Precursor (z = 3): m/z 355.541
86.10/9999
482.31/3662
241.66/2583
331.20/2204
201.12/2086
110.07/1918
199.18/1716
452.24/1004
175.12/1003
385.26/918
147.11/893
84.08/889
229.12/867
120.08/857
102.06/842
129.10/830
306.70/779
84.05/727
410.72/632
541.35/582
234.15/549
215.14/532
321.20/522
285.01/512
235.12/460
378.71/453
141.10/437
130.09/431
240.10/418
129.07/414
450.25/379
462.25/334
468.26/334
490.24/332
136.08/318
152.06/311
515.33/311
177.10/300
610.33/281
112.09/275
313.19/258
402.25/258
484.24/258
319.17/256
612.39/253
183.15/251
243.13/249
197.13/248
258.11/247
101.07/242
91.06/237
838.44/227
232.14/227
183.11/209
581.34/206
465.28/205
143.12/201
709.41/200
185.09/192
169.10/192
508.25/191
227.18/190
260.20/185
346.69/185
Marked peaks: 86.10 imm L/I, 331.20 y3, 110.07 imm H, 199.18 a2, 147.11 y1, 84.08 imm K-NH3, 102.06 imm E, 129.10 y1-H2O, 84.05 imm E-H2O, 410.72 y7-H2O(2+), 234.15 y2, 215.14 IE-CO internal, 235.12 HP internal, 130.09 y1-NH3, 240.10 EQ-H2O internal, 450.25 y4-H2O, 468.26 y4, 313.19 y3-H2O, 243.13 IE internal, 258.11 EQ internal, 101.07 imm Q, 838.44 y7, 581.34 y5, 709.41 y6, 185.09 PS internal, 508.25 EQIH internal, 227.18 b2, 346.69 y6-NH3(2+)
Candidate peptides:
- LIEQIHPSK (confidence 99%)
Mods: none
Molecular formula: C48H81N13O14
Calculated monoisotopic mass: 1063.6026 Da
Matched intensity: 54%
Bonds covered: 7 of 8
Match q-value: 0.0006
Species: Homo sapiens
Observed mass: 1063.601 Da
Residues whose order the peaks leave open: none

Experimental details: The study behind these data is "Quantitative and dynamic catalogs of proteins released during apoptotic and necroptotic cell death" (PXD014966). The sample is from Homo sapiens. Conditions of this sample: time: 1 h; method: label-free. The proteins were cleaved with trypsin. Ion dissociation was performed by HCD.